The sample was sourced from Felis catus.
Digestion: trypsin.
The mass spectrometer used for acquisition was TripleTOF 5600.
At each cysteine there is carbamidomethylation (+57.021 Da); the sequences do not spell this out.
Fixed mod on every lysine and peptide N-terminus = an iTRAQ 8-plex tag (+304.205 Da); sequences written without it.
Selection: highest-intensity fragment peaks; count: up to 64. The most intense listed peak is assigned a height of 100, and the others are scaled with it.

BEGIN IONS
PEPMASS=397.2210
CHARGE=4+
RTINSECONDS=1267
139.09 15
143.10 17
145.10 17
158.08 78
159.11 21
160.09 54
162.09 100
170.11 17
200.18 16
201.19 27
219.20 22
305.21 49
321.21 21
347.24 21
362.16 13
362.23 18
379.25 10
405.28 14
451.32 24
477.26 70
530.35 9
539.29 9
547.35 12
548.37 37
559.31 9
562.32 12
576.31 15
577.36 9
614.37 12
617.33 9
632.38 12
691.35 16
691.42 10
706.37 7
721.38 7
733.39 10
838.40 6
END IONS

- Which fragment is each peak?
  y1 +K 451.32, y2 +P 548.37, b1 +G 362.23, b2 +D 477.26, b4 +VD 691.35, b5 +M[Oxidation] 838.40

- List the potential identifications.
  GDVDM[Oxidation]SLPK
Match confidence: almost certain, 99%

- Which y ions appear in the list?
  y1 and y2.

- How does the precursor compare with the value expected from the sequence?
  The computed m/z is 397.2233; the error is therefore -5.9 ppm.

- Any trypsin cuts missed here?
  No missed sites.